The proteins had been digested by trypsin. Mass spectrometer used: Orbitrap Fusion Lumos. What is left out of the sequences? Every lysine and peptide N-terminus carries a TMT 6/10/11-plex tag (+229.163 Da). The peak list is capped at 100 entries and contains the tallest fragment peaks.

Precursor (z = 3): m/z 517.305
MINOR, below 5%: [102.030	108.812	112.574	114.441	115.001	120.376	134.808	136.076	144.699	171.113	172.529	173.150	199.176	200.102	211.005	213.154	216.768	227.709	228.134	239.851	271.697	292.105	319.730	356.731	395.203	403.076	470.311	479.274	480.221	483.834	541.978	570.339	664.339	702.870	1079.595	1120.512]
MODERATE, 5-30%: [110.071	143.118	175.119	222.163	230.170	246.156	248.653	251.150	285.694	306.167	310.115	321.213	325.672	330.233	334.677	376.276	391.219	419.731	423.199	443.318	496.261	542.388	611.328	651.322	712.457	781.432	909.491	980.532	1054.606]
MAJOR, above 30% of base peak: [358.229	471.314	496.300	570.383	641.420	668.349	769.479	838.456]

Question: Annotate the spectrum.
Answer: {"175.119": "y1 +R", "246.156": "y2 +A", "496.300": "y4 +HL", "248.653": "y4++", "611.328": "y5 +D", "306.167": "y5++", "668.349": "y6 +G", "334.677": "y6++", "781.432": "y7 +L", "391.219": "y7++", "838.456": "y8 +G", "419.731": "y8++", "909.491": "y9 +A", "980.532": "y10 +A", "1079.595": "y11 +V", "358.229": "b1 +Q", "471.314": "b2 +I", "570.383": "b3 +V", "641.420": "b4 +A", "712.457": "b5 +A", "769.479": "b6 +G", "1054.606": "b9 +LGD", "479.274": "y4-NH3", "651.322": "y6-NH3", "325.672": "y6-H2O++", "330.233": "a1", "443.318": "a2", "542.388": "a3", "143.118": "int VA-CO", "171.113": "int VA", "200.102": "int AAG", "228.134": "int GLG", "251.150": "int HL", "310.115": "int GDH", "423.199": "int LGDH", "110.071": "Imm-H", "230.170": "cleaved tag"}

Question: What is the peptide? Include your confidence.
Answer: QIVAAGLGDHLAR
Confidence: confident
Next best: nothing close

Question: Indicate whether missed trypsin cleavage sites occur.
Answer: Missed sites: 0.

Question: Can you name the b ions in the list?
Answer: b1, b2, b3, b4, b5, b6 and b9.

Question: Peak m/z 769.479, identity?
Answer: The signal at m/z 769.479 corresponds to b6, namely the first 6 residues (QIVAAG), charge 1+.